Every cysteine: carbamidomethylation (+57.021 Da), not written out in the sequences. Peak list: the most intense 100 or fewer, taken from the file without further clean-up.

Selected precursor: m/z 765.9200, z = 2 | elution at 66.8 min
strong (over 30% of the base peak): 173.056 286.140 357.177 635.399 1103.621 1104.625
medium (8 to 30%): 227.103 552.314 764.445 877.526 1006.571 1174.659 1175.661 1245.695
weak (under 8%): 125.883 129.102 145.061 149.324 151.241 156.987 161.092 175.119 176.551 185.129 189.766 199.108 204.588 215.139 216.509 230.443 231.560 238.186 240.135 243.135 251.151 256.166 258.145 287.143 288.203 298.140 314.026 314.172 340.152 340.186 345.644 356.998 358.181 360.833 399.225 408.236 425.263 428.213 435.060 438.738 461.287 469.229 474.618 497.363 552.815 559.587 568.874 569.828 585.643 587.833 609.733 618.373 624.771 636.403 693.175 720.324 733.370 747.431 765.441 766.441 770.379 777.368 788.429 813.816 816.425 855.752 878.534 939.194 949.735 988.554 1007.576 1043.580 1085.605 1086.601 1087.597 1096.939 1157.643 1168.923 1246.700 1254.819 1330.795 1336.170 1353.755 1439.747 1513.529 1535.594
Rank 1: [Carbamyl]-EIAAPELEPLHLR, firm
Mods: carbamylation on the N-terminus
Elemental formula: C68H111N19O21
Calculated mass: 1529.8202 Da
Precursor mass error: +3.4 ppm
Bonds covered: 10 of 12
From protein: Titin (TTN, Q8WZ42)
Location: 1671-1683
Organism: Homo sapiens
Precursor neutral mass: 1529.825 Da
Fragment assignments:
175.119,y1
288.203,y2
425.263,y3
635.399,y5
877.526,y7
1006.571,y8
1103.621,y9
552.314,y9^2
1174.659,y10
587.833,y10^2
1245.695,y11
173.056,b1
286.140,b2
357.177,b3
428.213,b4
408.236,y3-NH3
618.373,y5-NH3
988.554,y8-H2O
1085.605,y9-H2O
1086.601,y9-NH3
145.061,a1
258.145,a2
185.129,int. IA
199.108,int. PE-CO
215.139,int. EL-CO
227.103,int. PE
240.135,int. AAP
243.135,int. EL
251.151,int. LH
256.166,int. IAA
298.140,int. APE
340.186,int. PEL
461.287,int. PLHL
469.229,int. PELE
287.143,b2 iso1
358.181,b3 iso1
552.815,y9^2 iso1
636.403,y5 iso1
878.534,y7 iso1
1007.576,y8 iso1
1087.597,y9-NH3 iso1
1104.625,y9 iso1
1175.661,y10 iso1
1246.700,y11 iso1

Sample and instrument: Sample from Homo sapiens. The digesting enzyme was trypsin. Fragmentation method: HCD.